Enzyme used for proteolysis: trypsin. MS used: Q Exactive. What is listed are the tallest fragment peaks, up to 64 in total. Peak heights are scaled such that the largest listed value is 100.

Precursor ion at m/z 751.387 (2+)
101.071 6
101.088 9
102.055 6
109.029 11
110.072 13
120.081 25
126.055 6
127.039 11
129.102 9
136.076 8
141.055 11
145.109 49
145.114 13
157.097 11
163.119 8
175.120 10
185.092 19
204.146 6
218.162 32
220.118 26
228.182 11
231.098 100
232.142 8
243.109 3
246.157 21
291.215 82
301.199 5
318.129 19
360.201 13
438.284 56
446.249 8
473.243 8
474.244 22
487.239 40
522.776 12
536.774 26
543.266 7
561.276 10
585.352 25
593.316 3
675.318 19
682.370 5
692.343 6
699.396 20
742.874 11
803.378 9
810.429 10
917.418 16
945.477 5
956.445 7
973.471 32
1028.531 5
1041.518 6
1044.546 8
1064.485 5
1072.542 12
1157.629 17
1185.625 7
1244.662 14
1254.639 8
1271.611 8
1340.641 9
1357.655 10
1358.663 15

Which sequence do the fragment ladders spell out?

The 2+ precursor ion, m/z 751.387, has neutral mass 1500.759 Da.

Beginning at water plus a proton (19.018), read the y ions from the C-terminus:
y1 291.215: +272.197 = K(+144.10)
y2 438.284: +147.069 = F
y3 585.352: +147.068 = F
y4 699.396: +114.044 = N
y(n) 1028.531: +329.135 = a gap that this step does not resolve
Delta mass, final y ion to intact peptide (MH+): 473.24 = a gap that this step does not resolve

b series read N-terminus first; origin at a proton (1.007):
b1 246.157: +245.150 = T with the terminal +144.10
b2 360.201: +114.044 = N
b3 474.244: +114.043 = N
b4 561.276: +87.032 = S
b5 675.318: +114.042 = N
b6 803.378: +128.060 = Q
b7 917.418: +114.040 = N
b8 1064.485: +147.067 = F
The whole peptide (MH+ - H2O) lies 419.27 above the last b ion, matching maybe F + K(+144.10); order not shown

The match is [iTRAQ4plex]-TNNSNQNFFK[iTRAQ4plex] (calculated mass 1500.756 Da).

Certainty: very high, 99%
Assigned peaks: 291.215 = y1 +K[iTRAQ4plex]; 438.284 = y2 +F; 585.352 = y3 +F; 699.396 = y4 +N; 1028.531 = y7 +SNQ; 246.157 = b1 +[iTRAQ4plex]-T; 360.201 = b2 +N; 474.244 = b3 +N; 561.276 = b4 +S; 675.318 = b5 +N; 803.378 = b6 +Q; 917.418 = b7 +N; 1064.485 = b8 +F; 682.370 = y4-NH3; 810.429 = y5-NH3; 543.266 = b4-H2O; 218.162 = a1; 446.249 = a3; 742.874 = prec-NH3^2; 101.071 = imm. Q; 120.081 = imm. F; 145.109 = whole tag